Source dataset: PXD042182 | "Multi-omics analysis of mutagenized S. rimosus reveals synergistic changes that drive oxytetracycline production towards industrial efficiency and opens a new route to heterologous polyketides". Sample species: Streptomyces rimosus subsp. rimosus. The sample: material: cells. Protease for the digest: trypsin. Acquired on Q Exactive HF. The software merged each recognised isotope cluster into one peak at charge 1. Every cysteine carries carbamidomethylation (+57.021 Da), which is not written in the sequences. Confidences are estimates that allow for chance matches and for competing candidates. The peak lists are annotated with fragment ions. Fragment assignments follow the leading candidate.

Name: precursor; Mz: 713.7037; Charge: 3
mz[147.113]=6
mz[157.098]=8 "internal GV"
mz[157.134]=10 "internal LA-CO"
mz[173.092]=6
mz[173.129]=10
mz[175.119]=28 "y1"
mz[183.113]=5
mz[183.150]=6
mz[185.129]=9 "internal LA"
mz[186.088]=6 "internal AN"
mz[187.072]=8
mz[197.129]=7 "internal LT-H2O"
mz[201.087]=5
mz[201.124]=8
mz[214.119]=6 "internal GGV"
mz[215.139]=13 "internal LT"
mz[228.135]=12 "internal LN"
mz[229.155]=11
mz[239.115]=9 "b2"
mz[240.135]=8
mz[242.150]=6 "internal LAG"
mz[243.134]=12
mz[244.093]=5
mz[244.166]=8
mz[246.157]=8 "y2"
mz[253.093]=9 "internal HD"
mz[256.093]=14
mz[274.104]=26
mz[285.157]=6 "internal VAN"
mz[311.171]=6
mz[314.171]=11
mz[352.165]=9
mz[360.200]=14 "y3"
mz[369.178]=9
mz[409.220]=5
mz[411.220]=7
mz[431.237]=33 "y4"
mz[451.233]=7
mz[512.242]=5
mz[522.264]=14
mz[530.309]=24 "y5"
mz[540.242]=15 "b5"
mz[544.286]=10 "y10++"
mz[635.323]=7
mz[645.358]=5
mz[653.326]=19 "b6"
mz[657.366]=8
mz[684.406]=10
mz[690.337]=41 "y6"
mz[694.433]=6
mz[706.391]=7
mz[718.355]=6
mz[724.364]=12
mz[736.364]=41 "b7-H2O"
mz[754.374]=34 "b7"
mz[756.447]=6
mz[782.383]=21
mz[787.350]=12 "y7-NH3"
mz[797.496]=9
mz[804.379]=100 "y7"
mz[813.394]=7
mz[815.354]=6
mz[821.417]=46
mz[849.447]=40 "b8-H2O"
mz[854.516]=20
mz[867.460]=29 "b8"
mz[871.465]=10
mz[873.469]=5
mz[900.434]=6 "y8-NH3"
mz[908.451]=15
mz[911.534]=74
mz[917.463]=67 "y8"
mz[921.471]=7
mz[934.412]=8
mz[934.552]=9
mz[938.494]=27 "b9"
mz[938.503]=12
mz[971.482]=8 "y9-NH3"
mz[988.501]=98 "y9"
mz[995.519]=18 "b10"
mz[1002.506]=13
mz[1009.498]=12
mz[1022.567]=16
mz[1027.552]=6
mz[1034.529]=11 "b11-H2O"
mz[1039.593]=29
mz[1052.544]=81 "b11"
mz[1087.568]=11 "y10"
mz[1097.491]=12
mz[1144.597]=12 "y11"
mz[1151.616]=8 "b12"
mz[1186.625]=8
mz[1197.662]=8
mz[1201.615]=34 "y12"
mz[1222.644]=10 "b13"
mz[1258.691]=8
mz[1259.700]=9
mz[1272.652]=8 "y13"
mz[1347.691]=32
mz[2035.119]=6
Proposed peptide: THDSVLTLAGGVALNCVANAR (high)
Modified residues: only the fixed ones | Molecular formula: C89H151N29O30S | Error: -0.5 ppm | Protein match: Decarbamoylnovobiocin carbamoyltransferase (novN, A0ABY3YVV6) | Location: 277-297 | Organism: Streptomyces rimosus | Neutral mass: 2138.089 Da | Order not shown by the fragments: T1-H2, D3-V5